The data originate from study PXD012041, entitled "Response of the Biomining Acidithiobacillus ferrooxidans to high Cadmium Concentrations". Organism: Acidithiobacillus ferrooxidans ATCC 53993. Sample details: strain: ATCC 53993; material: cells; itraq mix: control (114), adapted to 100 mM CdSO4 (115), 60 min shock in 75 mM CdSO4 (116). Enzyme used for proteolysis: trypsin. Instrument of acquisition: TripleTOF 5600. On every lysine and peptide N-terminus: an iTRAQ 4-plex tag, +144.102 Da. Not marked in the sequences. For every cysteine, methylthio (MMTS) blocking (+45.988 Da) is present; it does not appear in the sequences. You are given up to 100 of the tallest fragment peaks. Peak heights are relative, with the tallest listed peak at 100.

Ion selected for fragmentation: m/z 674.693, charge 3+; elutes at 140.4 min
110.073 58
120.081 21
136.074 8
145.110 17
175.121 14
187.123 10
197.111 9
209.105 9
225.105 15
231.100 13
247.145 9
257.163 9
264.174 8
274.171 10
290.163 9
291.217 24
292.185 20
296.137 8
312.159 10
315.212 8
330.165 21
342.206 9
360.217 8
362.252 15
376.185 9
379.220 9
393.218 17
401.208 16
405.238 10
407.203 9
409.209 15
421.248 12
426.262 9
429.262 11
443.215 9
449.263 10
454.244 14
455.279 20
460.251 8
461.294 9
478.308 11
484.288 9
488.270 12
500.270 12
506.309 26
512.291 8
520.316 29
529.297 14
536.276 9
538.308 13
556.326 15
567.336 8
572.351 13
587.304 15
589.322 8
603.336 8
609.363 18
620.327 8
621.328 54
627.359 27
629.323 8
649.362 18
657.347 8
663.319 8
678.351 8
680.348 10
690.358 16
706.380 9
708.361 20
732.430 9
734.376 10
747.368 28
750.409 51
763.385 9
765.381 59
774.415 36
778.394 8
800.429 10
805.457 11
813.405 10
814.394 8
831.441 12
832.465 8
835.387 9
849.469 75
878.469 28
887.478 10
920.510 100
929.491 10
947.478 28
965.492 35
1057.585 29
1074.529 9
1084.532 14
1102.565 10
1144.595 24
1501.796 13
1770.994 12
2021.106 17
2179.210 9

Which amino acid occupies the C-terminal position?
R, that is, arginine.

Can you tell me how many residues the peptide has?
Length: 17 residues.

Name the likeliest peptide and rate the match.
FTLDSGLSHAVTEVFVR (prob. 99%)

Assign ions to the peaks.
110.073 = imm H | 120.081 = imm F | 175.121 = y1 | 257.163 = y2-17 | 330.165 = internal TLD | 376.185 = internal EVF | 393.218 = b2 | 421.248 = y3 | 478.308 = a3 | 506.309 = b3 | 520.316 = y4 | 529.297 = y9^2 | 587.304 = b10^2 | 603.336 = b4-18 | 621.328 = b4 | 649.362 = y5 | 678.351 = b12-18^2 | 690.358 = b5-18 | 708.361 = b5 | 747.368 = b6-18 | 750.409 = y6 | 765.381 = b6 | 832.465 = y7-17 | 849.469 = y7 | 878.469 = b7 | 920.510 = y8 | 947.478 = b8-18 | 965.492 = b8 | 1057.585 = y9 | 1084.532 = b9-18 | 1102.565 = b9 | 1144.595 = y10

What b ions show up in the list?
b2, b3, b4, b5, b6, b7, b8, b9 and b10.